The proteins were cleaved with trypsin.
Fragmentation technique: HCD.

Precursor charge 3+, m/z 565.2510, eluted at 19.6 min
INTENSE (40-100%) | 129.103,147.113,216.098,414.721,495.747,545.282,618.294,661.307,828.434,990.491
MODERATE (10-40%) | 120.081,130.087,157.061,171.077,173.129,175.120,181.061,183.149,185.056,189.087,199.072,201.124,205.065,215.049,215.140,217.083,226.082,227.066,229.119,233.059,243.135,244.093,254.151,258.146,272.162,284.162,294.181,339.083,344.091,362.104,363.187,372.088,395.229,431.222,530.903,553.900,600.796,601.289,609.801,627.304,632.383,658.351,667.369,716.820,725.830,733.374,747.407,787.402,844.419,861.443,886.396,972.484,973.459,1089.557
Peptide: NEECEVENDRISEK (very strong)
Mods: none; Formula: C66H108N20O30S; Calculated mass: 1692.7261 Da; Error: +3.0 ppm; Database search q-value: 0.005; Measured neutral mass: 1692.731 Da; Residues the ladder does not order: N1-E2, D9-I11, S12-E13
Assignments: 147.113 (y1); 363.187 (y3); 747.407 (y6); 861.443 (y7); 431.222 (y7^2+); 990.491 (y8); 495.747 (y8^2+); 1089.557 (y9); 545.282 (y9^2+); 609.801 (y10^2+); 661.307 (y11^2+); 725.830 (y12^2+); 244.093 (b2); 129.103 (y1-18); 130.087 (y1-17); 258.146 (y2-18); 844.419 (y7-17); 972.484 (y8-18); 973.459 (y8-17); 600.796 (y10-18^2+); 601.289 (y10-17^2+); 716.820 (y12-18^2+); 226.082 (b2-18); 227.066 (b2-17); 216.098 (a2); 173.129 (internal IS-28); 189.087 (internal SE-28); 199.072 (internal SE-18); 201.124 (internal IS); 205.065 (internal EC-28); 215.049 (internal EC-18); 217.083 (internal SE); 229.119 (internal EV); 233.059 (internal EC); 344.091 (internal EEC-18); 362.104 (internal EEC)